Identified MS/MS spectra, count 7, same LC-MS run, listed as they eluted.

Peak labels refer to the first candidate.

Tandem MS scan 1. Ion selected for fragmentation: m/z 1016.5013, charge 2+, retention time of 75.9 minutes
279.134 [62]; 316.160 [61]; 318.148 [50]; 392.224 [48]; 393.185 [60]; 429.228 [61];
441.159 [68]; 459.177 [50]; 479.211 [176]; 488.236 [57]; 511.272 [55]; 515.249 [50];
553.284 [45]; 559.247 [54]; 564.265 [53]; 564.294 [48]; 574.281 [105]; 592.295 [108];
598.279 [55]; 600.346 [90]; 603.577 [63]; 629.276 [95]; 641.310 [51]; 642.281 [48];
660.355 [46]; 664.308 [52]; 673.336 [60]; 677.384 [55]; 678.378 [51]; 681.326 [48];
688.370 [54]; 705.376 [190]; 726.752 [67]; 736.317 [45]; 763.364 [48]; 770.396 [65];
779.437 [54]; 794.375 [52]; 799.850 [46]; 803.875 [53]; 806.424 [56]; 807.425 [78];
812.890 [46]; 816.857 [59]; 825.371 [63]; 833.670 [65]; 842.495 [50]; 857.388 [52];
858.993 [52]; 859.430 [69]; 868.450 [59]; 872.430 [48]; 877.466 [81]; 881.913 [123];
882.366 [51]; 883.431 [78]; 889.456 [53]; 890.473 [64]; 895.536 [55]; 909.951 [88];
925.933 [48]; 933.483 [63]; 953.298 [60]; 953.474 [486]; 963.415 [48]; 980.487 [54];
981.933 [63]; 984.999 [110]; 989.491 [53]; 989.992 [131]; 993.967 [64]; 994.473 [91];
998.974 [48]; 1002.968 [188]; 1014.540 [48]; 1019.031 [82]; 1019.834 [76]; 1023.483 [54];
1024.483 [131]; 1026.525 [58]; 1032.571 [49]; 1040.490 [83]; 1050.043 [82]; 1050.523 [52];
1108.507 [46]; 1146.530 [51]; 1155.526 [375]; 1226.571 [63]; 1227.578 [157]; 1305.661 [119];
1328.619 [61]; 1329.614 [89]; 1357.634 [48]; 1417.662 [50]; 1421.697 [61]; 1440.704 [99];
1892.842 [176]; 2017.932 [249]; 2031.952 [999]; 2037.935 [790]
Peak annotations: 953.474 y8 | 1155.526 y10 | 705.376 b6 | 592.295 b5 | 574.281 b5-H2O | 1440.704 y13 | 1040.490 y9 | 877.466 b8 | 1226.571 y11 | 429.228 b4 | 806.424 b7 | 677.384 a6 | 1023.483 y9-NH3 | 664.308 y12^2 | 678.378 y6-CH4SO | 564.294 a5
Proposed peptide: DSIIYLTADSPNVM(ox)TTFK (prob. 90%)
Elemental formula: C90H142N20O31S
Theoretical neutral mass: 2030.9871 Da
Explained intensity: 21%
Species: Bos taurus

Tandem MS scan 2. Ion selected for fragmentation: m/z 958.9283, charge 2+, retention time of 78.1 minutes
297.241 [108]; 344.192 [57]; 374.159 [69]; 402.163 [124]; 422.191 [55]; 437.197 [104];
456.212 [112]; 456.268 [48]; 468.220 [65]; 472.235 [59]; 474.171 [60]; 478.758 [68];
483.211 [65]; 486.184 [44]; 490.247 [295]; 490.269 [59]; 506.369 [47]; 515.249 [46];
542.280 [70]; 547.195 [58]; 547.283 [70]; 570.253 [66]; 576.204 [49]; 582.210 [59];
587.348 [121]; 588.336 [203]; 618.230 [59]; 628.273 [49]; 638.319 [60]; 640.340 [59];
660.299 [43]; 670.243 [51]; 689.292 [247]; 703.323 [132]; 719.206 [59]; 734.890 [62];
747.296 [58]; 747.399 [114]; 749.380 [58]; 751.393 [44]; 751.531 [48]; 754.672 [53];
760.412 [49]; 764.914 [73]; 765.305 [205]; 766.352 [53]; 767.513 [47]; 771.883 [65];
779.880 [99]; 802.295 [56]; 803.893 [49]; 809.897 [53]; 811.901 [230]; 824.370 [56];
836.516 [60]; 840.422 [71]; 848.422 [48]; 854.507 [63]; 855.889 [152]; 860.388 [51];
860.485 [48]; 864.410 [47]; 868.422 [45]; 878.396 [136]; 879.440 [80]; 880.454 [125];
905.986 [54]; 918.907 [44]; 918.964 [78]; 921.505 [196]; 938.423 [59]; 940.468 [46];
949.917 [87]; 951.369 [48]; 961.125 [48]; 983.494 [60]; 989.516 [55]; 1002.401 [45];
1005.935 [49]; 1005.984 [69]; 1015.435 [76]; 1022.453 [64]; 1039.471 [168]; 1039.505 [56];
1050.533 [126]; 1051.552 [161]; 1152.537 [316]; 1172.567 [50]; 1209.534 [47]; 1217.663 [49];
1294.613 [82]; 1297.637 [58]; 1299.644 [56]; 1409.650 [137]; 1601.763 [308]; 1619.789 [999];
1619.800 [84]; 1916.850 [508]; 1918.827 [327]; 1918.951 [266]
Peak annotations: 1916.850 precursor | 1152.537 y9 | 490.247 y4 | 765.305 b7 | 1039.471 y8 | 878.396 b8 | 402.163 b4 | 949.917 precursor-H2O^2 | 879.440 y7 | 1022.453 y8-NH3 | 472.235 y4-H2O | 618.230 b6 | 747.296 b7-H2O | 1299.644 y10 | 766.352 y6 | 860.388 b8-H2O
Proposed peptide: SGQESEFLC(cam)LEFDEVK (prob. 90%)
Elemental formula: C83H125N19O31S
Theoretical neutral mass: 1915.8510 Da
Explained intensity: 23%
Species: Bos taurus

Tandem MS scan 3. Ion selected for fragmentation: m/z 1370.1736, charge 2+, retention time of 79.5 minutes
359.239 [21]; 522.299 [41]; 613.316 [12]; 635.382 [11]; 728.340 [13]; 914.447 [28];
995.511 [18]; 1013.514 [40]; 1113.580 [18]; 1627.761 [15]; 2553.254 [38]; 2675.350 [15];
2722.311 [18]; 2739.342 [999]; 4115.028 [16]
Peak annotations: 2739.342 precursor | 522.299 y4 | 1013.514 b10 | 2553.254 y24 | 914.447 b9 | 359.239 y3 | 995.511 y9 | 1627.761 y15 | 728.340 b7 | 613.316 b6 | 635.382 y5
Proposed peptide: VSPETVDSVVVGNVM(ox)QSSSDAIYLAR (prob. 90%)
Elemental formula: C116H191N31O43S
Theoretical neutral mass: 2738.3433 Da
Explained intensity: 95%
Species: Bos taurus

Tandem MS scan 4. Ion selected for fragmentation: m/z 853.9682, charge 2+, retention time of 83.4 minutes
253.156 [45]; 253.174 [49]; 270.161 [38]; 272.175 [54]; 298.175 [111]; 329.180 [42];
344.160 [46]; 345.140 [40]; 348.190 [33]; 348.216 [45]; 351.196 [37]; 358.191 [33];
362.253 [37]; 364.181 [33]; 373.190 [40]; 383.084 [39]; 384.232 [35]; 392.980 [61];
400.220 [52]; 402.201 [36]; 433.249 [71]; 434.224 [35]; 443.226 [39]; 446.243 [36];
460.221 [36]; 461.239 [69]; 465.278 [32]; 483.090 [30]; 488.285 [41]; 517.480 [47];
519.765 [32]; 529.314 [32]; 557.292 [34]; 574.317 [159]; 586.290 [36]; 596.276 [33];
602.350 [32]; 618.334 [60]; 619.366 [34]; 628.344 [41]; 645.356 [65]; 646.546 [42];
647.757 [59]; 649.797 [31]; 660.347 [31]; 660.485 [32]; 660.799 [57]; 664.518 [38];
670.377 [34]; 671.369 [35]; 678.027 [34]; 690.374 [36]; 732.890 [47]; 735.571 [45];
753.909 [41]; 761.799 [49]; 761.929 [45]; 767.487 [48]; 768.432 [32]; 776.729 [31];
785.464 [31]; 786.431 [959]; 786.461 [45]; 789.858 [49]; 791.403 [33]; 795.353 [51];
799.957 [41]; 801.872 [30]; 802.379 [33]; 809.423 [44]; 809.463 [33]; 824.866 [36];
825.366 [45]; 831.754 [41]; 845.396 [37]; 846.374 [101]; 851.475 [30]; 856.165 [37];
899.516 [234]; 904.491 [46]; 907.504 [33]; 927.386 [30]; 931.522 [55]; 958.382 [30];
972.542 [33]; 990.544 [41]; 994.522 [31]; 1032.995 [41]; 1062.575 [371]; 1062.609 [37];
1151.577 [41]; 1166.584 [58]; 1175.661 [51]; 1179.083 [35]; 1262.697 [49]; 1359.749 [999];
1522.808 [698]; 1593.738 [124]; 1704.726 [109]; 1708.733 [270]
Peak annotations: 1359.749 y13 | 786.431 y8 | 1522.808 y14 | 1062.575 y10 | 899.516 y9 | 574.317 int PSIYL | 298.175 int PSI | 461.239 int LYPS | 645.356 b6 | 618.334 y6 | 1175.661 y11 | 1262.697 y12 | 434.224 y4 | 671.369 y7-H2O | 348.190 b3
Proposed peptide: ALYPSIYLPAALEGTK (prob. 99%)
Elemental formula: C81H127N17O23
Theoretical neutral mass: 1705.9291 Da
Explained intensity: 51%
Species: Bos taurus

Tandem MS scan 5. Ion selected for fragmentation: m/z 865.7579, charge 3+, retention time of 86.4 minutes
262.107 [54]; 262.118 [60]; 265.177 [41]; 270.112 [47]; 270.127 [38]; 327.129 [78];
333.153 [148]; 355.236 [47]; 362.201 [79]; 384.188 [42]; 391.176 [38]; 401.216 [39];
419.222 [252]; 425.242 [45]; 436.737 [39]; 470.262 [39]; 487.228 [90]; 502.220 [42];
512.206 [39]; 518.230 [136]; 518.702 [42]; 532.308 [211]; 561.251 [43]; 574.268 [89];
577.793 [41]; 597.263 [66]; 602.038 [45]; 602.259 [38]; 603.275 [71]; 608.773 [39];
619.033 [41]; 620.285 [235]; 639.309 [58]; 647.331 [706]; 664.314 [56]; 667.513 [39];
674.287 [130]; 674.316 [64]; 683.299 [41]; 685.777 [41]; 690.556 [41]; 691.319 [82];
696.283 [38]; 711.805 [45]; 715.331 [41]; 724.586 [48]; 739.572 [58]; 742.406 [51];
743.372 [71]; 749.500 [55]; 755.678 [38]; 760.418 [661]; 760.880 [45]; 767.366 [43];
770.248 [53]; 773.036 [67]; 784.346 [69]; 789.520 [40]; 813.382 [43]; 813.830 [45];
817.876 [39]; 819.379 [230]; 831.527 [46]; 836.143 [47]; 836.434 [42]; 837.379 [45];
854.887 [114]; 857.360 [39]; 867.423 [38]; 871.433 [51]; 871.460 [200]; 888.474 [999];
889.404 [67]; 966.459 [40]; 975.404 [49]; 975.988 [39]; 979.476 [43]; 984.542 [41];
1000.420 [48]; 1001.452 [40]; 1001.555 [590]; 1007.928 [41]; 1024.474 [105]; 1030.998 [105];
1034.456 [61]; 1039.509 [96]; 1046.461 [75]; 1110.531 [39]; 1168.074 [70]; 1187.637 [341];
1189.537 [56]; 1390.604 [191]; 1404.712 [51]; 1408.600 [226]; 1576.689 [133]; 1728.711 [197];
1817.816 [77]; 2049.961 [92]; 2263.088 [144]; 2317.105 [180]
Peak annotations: 888.474 y8 | 647.331 y6 | 760.418 y7 | 1001.555 y9 | 1187.637 y10 | 419.222 y4 | 620.285 b5 | 819.379 b7 | 1408.600 b13 | 532.308 y5 | 871.460 y8-NH3 | 1390.604 b13-H2O | 2317.105 y21-NH3 | 333.153 b3 | 2263.088 y20 | 1576.689 b14-H2O | 674.287 b6-NH3 | 487.228 int WTAQ | 691.319 b6 | 362.201 y3 | 1817.816 b16-H2O | 1034.456 b9 | 262.118 b2 | 742.406 y7-H2O | 979.476 y18-H2O^2 | 984.542 y9-NH3 | 401.216 y4-H2O | 470.262 int LQID | 602.259 b5-H2O
Proposed peptide: FNAWTAQTNSASEWLQIDLGSQK (prob. 90%)
Elemental formula: C115H171N31O38
Theoretical neutral mass: 2594.2401 Da
Explained intensity: 61%
Species: Bos taurus

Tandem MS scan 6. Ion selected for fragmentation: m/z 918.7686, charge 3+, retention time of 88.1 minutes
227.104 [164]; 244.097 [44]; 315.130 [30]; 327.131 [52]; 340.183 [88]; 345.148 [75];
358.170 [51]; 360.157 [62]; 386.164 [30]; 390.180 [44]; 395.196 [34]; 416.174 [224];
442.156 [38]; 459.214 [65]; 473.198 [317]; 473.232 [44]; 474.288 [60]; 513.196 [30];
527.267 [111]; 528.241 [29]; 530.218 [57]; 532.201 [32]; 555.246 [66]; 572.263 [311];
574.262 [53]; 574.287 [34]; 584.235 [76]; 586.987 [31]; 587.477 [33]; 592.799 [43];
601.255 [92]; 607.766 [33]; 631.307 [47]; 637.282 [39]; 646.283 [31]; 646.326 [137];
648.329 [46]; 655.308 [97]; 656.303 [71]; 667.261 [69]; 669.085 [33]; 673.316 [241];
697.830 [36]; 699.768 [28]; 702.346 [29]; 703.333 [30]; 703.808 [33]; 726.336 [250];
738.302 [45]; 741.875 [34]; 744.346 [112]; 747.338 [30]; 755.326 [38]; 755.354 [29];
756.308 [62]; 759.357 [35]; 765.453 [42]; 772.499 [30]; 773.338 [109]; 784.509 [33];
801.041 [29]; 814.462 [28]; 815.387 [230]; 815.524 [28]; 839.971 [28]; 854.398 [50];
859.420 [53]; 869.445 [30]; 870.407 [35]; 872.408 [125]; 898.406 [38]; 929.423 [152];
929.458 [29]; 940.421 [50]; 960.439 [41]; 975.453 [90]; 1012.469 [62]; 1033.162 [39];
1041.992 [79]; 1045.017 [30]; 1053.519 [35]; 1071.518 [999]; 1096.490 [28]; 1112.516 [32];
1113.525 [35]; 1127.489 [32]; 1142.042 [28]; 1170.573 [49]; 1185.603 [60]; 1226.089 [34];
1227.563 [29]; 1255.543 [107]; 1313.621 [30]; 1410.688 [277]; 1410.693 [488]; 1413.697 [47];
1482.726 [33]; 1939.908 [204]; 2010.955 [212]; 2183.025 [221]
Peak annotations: 1071.518 y9 | 1410.693 y12 | 473.198 b6 | 572.263 b7 | 726.336 b9-H2O | 673.316 b8 | 815.387 b10 | 416.174 b5 | 2183.025 y21 | 2010.955 y19 | 1939.908 y18 | 227.104 int PE | 646.326 y5 | 872.408 b11 | 744.346 b9 | 527.267 y9-H2O^2 | 1255.543 b15-H2O | 655.308 b8-H2O | 340.183 int PEI | 1012.469 b13-H2O | 474.288 y3 | 327.131 b4-H2O | 854.398 b11-H2O | 648.329 y11-H2O^2 | 592.799 y10^2 | 1053.519 y9-H2O | 1127.489 b14-NH3 | 315.130 int ANE | 386.164 int ANEA
Proposed peptide: (ac)-ASSGAGVTAAGSANEAPEIPDNVGDWLR (prob. 90%)
Elemental formula: C116H180N34O44
Theoretical neutral mass: 2753.2893 Da
Explained intensity: 60%
Species: Bos taurus

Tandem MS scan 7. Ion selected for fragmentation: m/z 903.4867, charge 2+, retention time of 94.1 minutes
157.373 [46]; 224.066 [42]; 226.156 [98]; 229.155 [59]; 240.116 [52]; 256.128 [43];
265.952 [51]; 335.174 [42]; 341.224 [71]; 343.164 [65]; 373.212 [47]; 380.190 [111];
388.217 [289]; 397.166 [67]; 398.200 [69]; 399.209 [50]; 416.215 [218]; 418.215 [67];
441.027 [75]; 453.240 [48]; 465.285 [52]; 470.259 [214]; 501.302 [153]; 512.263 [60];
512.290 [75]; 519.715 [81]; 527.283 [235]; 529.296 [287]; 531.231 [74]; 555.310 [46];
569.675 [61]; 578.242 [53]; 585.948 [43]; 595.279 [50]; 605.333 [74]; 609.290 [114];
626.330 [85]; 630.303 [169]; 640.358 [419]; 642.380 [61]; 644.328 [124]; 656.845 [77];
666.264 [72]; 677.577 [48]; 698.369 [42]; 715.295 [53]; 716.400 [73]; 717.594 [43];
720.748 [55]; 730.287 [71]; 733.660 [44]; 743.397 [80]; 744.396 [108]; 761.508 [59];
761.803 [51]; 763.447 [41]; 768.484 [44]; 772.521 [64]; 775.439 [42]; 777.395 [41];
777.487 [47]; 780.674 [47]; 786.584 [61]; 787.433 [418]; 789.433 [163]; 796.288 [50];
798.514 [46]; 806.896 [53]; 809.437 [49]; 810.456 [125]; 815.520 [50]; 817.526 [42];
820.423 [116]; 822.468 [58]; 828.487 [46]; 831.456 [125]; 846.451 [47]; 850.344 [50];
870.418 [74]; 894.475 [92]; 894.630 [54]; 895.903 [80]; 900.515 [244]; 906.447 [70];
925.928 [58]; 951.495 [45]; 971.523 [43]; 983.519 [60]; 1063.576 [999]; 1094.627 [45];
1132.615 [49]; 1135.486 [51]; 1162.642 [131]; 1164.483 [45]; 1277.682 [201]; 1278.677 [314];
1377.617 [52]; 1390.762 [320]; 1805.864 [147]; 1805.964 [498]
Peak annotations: 1063.576 y9 | 1805.964 precursor | 640.358 y6 | 787.433 y7 | 1390.762 y12 | 1278.677 y11 M+1 | 388.217 a5 | 529.296 b6 | 900.515 y8 | 527.283 y5 | 416.215 b5 | 470.259 y4 | 1277.682 y11 | 501.302 a6 | 1162.642 y10 | 644.328 b7 | 226.156 y2-H2O | 894.475 precursor-H2O^2 | 743.397 b8 | 906.447 b9 | 398.200 b5-H2O | 809.437 y15^2 | 453.240 y4-NH3 | 373.212 y3
Proposed peptide: STGGILDVYIFLGPEPK (prob. 99%)
Elemental formula: C85H132N18O25
Theoretical neutral mass: 1804.9611 Da
Explained intensity: 53%
Species: Bos taurus

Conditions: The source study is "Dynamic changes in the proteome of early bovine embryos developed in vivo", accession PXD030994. Organism(s): Bos taurus. The study follows proteome changes across preimplantation development of bovine embryos produced in vivo in superovulated, inseminated donor cows. Pools of embryos at successive stages (8-12 cell, morula, compact morula, blastocyst in these runs) were compared by label-free spectral counting, with pairwise comparisons between consecutive stages. Proteolytic enzyme: trypsin. Run on timsTOF Pro.